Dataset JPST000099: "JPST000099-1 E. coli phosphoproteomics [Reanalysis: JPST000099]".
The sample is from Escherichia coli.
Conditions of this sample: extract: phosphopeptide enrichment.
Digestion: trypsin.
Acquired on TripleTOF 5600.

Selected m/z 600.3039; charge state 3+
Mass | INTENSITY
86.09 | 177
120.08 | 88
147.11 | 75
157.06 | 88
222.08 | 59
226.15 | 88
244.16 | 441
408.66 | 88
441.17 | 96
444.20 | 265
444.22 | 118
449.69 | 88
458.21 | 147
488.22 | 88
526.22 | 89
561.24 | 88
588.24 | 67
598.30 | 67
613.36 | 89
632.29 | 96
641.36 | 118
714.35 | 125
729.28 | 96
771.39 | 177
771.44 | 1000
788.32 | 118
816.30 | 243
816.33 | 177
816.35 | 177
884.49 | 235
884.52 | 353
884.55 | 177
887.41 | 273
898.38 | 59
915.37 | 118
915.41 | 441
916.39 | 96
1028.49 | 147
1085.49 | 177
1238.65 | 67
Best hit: SDDNRNNVIGLLEDPK
P(correct): 0.90
Mods: none
Formula: C74H123N23O29
Error: +2.3 ppm
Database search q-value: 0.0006
From protein: Tryptophan--tRNA ligase (trpS, P67589)
Taxon: Escherichia coli
Measured neutral mass: 1797.890 Da
Residues the ladder does not order: S1-R5, L11-D14
Ions assigned: 86.09 -> imm L/I, 147.11 -> y1, 244.16 -> y2, 408.66 -> b7²⁺, 449.69 -> b8-NH3²⁺, 458.21 -> b8²⁺, 588.24 -> b5, 771.44 -> y7, 816.33 -> b7, 884.52 -> y8, 898.38 -> b8-NH3, 915.41 -> b8, 1028.49 -> b9, 1085.49 -> b10